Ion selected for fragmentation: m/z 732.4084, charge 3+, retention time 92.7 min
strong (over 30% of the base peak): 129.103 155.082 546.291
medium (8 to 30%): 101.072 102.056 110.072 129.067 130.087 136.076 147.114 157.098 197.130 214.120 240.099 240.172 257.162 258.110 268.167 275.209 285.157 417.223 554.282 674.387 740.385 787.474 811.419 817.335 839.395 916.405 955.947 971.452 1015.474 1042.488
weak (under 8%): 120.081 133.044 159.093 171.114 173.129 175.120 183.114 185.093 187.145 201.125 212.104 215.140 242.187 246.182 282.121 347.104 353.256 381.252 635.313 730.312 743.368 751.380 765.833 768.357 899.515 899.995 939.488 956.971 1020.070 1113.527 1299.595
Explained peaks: 147.114 y1 +K, 546.291 y5, 674.387 y6 +K, 787.474 y7 +L, 1020.070 y20 2+, 157.098 b2 +GV, 214.120 b3 +G, 285.157 b4 +A, 130.087 y1-NH3, 129.103 a2, 257.162 a4, 282.121 internal-GSH, 110.072 H immonium
Proposed sequence: GVGAIGSHIDSLTTVLKPNSTK
Match probability: 90%
Next best: none
Modifications: none | Molecular formula: C95H163N27O32 | Share of listed intensity explained: 35% | Bonds covered: 7 of 21 | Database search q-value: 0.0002 | Taxon: Candida albicans | Residues whose order the peaks leave open: G1-V2, I5-V15, P18-T21
Apparently also in the isolation window: KSADGNDEVVPGLLAC(+57.02)GEAAC(+57.02)ASVHGANR, 4+, precursor 732.10. Ions: 175.120 y1, 417.223 y4, 554.282 y5, 740.385 y7, 811.419 y8, 817.335 b8, 916.405 b9, 971.452 y9, 1015.474 b10, 1042.488 y10, 1113.527 y11, 1299.595 y13

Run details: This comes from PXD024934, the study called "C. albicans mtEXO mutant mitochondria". Sample origin: Candida albicans. The sample: material: isolated mitochondria; extract: FASP trypsin digest. Protein cleavage by trypsin. Fragmentation was carried out by HCD, with LTQ Orbitrap Elite as the instrument.